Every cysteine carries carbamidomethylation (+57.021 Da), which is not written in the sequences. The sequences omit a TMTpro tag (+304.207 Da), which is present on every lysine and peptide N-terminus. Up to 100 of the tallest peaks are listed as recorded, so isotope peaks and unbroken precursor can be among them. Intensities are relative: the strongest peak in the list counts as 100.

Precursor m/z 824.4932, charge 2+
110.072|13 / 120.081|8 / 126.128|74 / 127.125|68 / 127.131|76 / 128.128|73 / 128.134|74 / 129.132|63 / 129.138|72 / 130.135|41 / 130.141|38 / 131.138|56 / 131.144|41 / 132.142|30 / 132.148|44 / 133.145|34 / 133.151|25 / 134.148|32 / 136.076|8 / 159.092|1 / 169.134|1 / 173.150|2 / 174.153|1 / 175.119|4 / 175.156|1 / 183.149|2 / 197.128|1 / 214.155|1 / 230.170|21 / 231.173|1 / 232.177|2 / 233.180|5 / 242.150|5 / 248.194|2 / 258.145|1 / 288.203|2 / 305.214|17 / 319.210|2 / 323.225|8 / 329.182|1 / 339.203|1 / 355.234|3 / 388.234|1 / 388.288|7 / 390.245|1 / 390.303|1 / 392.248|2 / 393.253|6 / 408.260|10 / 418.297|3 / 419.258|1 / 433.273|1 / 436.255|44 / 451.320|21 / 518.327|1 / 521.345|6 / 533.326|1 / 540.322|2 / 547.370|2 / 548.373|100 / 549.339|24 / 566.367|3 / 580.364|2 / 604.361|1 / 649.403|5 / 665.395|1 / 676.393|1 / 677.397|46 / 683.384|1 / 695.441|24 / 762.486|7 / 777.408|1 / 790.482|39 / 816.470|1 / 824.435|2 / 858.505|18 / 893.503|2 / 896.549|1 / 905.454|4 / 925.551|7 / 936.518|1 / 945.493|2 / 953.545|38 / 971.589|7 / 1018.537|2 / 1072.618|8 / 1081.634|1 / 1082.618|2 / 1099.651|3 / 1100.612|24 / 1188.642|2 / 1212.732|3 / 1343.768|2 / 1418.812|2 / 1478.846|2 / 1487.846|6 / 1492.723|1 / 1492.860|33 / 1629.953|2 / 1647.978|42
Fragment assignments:
120.081	imm F
126.128	reporter
127.125	reporter
127.131	reporter
128.128	reporter
128.134	reporter
129.132	reporter
129.138	reporter
130.135	reporter
130.141	reporter
131.138	reporter
131.144	reporter
132.142	reporter
132.148	reporter
133.145	reporter
133.151	reporter
134.148	reporter
136.076	imm Y
214.155	IQ-CO internal
242.150	IQ internal
305.214	whole tag
355.234	IQI internal
408.260	a1+
436.255	b1+
451.320	y1+
521.345	a2+
548.373	y2+
549.339	b2+
649.403	a3+
677.397	b3+
695.441	y3+
762.486	a4+
790.482	b4+
858.505	y4+
925.551	a5+
936.518	b5-NH3+
953.545	b5+
971.589	y5+
1072.618	a6+
1099.651	y6+
1100.612	b6+
1212.732	y7+
1647.978	precursor+
Likeliest peptide: MIQIYFPK
Probability correct: 99%
Formula: C67[13C]14H128N12[15N]4O17S
Calculated mass: 1646.9715 Da
Bond coverage: 7 of 7
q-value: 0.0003
Source protein: 28S ribosomal protein S22, mitochondrial isoform X1 (MRPS22, A0A9F2QVY7)
Position in protein: 173-180
Residues the ladder does not order: none

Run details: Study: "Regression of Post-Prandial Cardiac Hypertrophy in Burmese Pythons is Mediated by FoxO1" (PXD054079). Species: Python bivittatus. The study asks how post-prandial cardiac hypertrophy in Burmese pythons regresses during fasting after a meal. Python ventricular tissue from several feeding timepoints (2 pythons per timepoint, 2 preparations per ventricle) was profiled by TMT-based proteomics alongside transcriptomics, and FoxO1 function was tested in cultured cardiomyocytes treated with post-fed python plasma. Sample conditions: material: heart ventricle tissue; mixed: pooled feeding timepoints (TMT multiplex). Enzyme: trypsin. The mass spectrometer used for acquisition was Q Exactive HF-X. Fragments with a clear isotope pattern were recalculated as singly charged ions.